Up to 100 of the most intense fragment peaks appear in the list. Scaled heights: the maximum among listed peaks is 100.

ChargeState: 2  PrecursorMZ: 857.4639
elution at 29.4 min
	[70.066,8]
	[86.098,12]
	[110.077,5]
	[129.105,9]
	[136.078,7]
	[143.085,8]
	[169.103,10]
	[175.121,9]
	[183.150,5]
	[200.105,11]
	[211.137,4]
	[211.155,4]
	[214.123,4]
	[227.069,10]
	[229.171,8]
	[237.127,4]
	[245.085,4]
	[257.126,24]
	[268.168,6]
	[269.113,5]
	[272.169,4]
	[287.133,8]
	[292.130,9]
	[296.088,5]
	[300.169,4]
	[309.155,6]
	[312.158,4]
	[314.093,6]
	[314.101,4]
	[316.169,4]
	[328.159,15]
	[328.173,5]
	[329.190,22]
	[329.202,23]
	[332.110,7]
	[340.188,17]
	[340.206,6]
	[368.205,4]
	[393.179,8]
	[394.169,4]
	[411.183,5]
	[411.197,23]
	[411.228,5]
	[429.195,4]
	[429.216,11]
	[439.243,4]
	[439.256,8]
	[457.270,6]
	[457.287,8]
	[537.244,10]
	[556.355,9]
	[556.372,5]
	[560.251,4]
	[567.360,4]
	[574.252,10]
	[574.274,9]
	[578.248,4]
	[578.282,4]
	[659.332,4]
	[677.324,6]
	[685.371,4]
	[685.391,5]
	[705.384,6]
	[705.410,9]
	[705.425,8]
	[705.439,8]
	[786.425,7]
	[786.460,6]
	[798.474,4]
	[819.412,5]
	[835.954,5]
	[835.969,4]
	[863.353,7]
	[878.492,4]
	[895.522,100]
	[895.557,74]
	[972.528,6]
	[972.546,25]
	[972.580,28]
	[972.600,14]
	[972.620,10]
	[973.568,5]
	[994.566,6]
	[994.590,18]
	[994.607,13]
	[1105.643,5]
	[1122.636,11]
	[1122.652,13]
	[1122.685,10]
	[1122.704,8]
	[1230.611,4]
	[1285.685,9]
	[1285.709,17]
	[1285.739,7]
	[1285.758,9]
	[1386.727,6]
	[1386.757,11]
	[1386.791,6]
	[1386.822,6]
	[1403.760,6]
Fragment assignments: 175.121 is y1 +R, 329.190 is y3 +PG, 457.287 is y4 +K, 556.355 is y5 +V, 685.391 is y6 +E, 798.474 is y7 +I, 895.522 is y8 +P, 994.607 is y9 +V, 1122.652 is y10 +Q, 1285.739 is y11 +Y, 1386.757 is y12 +T, 786.425 is y15++ +GGA, 200.105 is b2 +[Carbamyl]-VG, 257.126 is b3 +G, 328.159 is b4 +A, 429.216 is b5 +T, 819.412 is b8 +YQV, 878.492 is y8-NH3, 1105.643 is y10-NH3, 685.371 is y12-NH3++, 411.197 is b5-H2O, 574.252 is b6-H2O, 287.133 is int. GGAT, 340.188 is int. PIE, 393.179 is int. TYQ, 439.256 is int. VPIE, 70.066 is imm(P), 86.098 is imm(L/I), 136.078 is imm(Y)
Putative peptide: [Carbamyl]-VGGATYQVPIEVKPGR
Reliability: 0.90
Chemical formula: C76H124N22O23 | Calculated monoisotopic mass: 1712.9210 Da | Precursor mass error: -4.5 ppm | Intensity explained: 40% | Cleavages seen: 14 of 15 | From protein: Small ribosomal subunit protein uS7 (rpsG, A0A423V2N0) | Protein positions: 80-95 | Protein's organism: Streptomyces globisporus | Order not fixed by the main ion series: P14-G15

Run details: Species of origin: Streptomyces globisporus. Recorded for this sample: material: mycelium; setting: rhizosphere isolate of wild medicinal plants; medium: ISP-4 broth; time: 3 days growth; extract: intracellular proteins, tryptic digest. Digestion of the proteins employed trypsin. The instrument used was TripleTOF 5600.